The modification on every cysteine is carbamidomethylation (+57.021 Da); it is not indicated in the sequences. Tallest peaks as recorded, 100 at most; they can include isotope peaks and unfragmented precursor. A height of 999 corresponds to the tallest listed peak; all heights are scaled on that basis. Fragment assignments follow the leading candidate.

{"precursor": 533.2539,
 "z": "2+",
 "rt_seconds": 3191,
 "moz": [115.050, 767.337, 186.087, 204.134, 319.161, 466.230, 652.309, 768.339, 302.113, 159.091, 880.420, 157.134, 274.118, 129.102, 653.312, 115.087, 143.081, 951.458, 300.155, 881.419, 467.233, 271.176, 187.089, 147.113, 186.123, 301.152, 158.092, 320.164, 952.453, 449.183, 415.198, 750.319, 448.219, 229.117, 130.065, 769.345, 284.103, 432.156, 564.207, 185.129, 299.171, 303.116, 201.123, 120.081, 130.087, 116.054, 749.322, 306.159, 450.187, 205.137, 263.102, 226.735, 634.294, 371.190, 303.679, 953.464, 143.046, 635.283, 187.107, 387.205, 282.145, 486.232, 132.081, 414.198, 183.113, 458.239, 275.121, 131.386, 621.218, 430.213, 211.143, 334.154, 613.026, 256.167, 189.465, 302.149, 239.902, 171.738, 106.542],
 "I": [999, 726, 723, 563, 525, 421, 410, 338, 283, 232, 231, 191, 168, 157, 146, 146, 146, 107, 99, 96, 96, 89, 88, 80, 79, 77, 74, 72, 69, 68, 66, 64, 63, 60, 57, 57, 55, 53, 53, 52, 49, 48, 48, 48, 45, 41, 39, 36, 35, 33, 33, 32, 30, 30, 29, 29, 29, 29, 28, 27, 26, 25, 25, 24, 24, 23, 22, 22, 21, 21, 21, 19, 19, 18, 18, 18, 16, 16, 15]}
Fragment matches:
- 115.050: b1
- 116.054: b1 M+1
- 120.081: imm. F
- 129.102: y1-H2O
- 130.087: y1-NH3
- 147.113: y1
- 157.134: int. AI-CO
- 158.092: a2
- 159.091: imm. W
- 185.129: int. AI
- 186.087: b2
- 186.123: y2-H2O
- 187.089: b2 M+1
- 187.107: y2-NH3
- 201.123: int. ID-CO
- 204.134: y2
- 205.137: y2 M+1
- 229.117: int. ID
- 263.102: int. FD
- 271.176: a3
- 274.118: int. DW-CO
- 275.121: int. DW-CO M+1
- 299.171: b3
- 300.155: int. AID
- 301.152: y3-H2O
- 302.113: int. DW
- 303.116: int. DW M+1
- 306.159: int. WF-CO
- 319.161: y3
- 320.164: y3 M+1
- 334.154: int. WF
- 414.198: b4
- 415.198: int. IDW
- 448.219: y4-H2O
- 449.183: int. DWF
- 450.187: int. DWF M+1
- 466.230: y4
- 467.233: y4 M+1
- 486.232: int. AIDW
- 564.207: int. DWFD
- 634.294: y5-H2O
- 635.283: y5-NH3
- 652.309: y5
- 653.312: y5 M+1
- 749.322: y6-H2O
- 767.337: y6
- 768.339: y6 M+1
- 769.345: y6 M+2
- 880.420: y7
- 881.419: y7 M+1
- 951.458: y8
- 952.453: y8 M+1
- 953.464: y8 M+2
Suggested sequence: (carb)-AAIDWFDGK
Assignment confidence: probable, 90%
Explained intensity: 89%; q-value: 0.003; Measured neutral mass: 1064.493 Da; Order not fixed by the main ion series: none

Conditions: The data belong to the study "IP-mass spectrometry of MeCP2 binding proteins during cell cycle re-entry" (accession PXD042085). The sample derives from Mus musculus. Cleaved with trypsin. Tandem mass spectra were obtained on Q Exactive.